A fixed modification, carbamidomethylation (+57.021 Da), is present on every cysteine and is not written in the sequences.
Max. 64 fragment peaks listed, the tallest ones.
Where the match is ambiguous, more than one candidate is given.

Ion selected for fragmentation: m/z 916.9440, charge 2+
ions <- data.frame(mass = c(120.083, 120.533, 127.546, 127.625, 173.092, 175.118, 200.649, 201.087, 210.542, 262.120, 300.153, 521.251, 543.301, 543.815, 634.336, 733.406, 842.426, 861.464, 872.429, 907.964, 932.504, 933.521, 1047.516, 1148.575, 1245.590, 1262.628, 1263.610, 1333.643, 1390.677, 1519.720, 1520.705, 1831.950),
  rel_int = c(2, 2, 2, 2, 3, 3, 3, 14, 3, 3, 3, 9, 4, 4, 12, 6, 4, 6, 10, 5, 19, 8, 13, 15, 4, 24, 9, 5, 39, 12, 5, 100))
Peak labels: 1390.68 -> y13, 1262.63 -> y11, 932.50 -> y8, 1148.58 -> y10, 201.09 -> b2, 1047.52 -> y9, 1519.72 -> y14, 634.34 -> y5, 521.25 -> y4, 861.46 -> y7, 733.41 -> y6, 1333.64 -> y12, 1245.59 -> y11-NH3, 175.12 -> y1, 173.09 -> a2
Hits: {"EALEGANTN(deam)AQVLNTMR": "99%"}
PTMs: deamidation on N9
Chemical formula: C74H125N23O29S
Mass error: +0.0 ppm
Explained intensity: 52%
Bonds covered: 13 of 16
Observed mass: 1831.873 Da
Order taken from the database: E1-A2, N14-M16

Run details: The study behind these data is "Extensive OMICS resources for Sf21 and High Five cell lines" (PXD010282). Species listed for the study: Spodoptera frugiperda and Trichoplusia ni. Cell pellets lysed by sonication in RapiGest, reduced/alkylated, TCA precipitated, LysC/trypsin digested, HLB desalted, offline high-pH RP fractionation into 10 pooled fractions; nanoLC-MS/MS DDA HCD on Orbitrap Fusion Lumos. The sample: strain: High Five; material: cells; extract: tryptic peptides, high pH reversed-phase prefractionated; method: MaxQuant Andromeda peak list, HCD FTMS. The digest was prepared with trypsin. Fragments with a clear isotope pattern were recalculated as singly charged ions.